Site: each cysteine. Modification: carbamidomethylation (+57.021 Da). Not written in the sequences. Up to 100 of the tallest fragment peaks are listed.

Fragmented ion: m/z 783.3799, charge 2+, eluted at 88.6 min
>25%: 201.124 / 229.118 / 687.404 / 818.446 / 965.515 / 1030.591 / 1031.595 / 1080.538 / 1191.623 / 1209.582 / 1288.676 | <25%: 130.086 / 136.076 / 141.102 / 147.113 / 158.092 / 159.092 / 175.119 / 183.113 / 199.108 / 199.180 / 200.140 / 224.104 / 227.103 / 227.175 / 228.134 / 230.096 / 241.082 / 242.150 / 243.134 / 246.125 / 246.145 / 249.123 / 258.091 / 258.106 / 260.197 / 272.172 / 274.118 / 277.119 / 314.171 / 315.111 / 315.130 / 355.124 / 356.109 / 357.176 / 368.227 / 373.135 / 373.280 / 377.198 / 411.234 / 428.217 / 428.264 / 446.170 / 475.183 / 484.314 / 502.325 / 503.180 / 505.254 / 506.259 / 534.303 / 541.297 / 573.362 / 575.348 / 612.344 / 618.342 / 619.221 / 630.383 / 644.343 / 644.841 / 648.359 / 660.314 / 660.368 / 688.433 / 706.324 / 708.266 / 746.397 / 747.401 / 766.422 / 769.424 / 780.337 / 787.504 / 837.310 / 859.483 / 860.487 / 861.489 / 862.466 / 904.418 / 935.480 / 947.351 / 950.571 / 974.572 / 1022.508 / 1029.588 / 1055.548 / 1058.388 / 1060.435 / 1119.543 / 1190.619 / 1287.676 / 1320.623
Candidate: DLQEDFMGGAEIIK
Confidence: secure, 99%
Modifications: none
Calculated mass: 1564.7443 Da
Error: +0.6 ppm
Bond coverage: 12 of 13
From protein: Elongation factor 2 (KK1_029179, A0A151S2W2)
Position in protein: 532-545
Species: Cajanus cajan
Measured neutral mass: 1564.745 Da
What each peak is:
201.12	a2
687.40	y7
818.45	y8
965.52	y9
1209.58	y11
229.12	b2
1080.54	y10
260.20	y2
147.11	y1
258.11	internal GAE
373.28	y3
630.38	y6
130.09	y1-NH3
373.14	internal QED
357.18	b3
315.13	internal GGAE
502.33	y4
1320.62	y12-NH3
573.36	y5
355.12	internal QED-H2O
660.31	y12-H2O^2
314.17	internal AEI
484.31	y4-H2O

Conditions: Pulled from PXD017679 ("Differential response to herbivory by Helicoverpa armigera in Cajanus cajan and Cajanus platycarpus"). Species sampled: Cajanus cajan. The sample: material: leaf. Proteins were proteolysed with trypsin. The spectra were recorded on Q Exactive HF.